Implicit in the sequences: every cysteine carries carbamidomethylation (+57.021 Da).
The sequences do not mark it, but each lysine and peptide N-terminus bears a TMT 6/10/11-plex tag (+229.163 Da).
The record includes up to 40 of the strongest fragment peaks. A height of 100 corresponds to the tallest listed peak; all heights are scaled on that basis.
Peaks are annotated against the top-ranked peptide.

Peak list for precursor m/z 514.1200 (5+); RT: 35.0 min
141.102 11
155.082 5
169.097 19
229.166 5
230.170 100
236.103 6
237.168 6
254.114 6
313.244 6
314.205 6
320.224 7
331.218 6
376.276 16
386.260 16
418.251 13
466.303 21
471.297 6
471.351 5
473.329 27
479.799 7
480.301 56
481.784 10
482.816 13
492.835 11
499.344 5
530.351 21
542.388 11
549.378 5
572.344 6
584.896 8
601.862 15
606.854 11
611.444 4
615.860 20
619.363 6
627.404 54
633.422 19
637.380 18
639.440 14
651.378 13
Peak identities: y1+ +K at 376.276; y2+ +P at 473.329; y2++ at 237.168; y3+ +G at 530.351; y4+ +P at 627.404; y4++ at 314.205; y5++ +K at 492.835; y6++ +L at 549.378; y7++ +A at 584.896; y8++ +P at 633.422; b1+ +T at 331.218; b2+ +S at 418.251; b5++ +PSK at 480.301; b7++ +PS at 572.344; b8++ +S at 615.860; b9++ +A at 651.378; b5-H2O++ at 471.297; b8-H2O++ at 606.854; internal-AP-CO at 141.102; internal-PG at 155.082; internal-AP at 169.097; internal-LK at 471.351; internal-ALK at 542.388; internal-PALK at 639.440; tag ion at 230.170
Peptide call: TSPSKPSSAPALKPGPK [0.90]
Share of listed intensity explained: 77%
Backbone bonds with an ion: 13 of 16
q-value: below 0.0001
Taxon: Mus musculus
Stretches of unproven order: P3-K5, P6-S7

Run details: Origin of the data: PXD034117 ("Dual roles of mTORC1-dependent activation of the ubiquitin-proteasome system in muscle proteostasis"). Species sampled: Mus musculus. Proteomics of mouse muscle with chronic mTORC1 stimulation through muscle-specific Tsc1 deletion, with or without PKB/Akt stimulation, compared with controls. The study tests how mTORC1 drives ubiquitin-proteasome system stimulation and muscle atrophy. The sample: material: skeletal muscle. The digesting enzyme was trypsin. Note that the instrument was Q Exactive HF.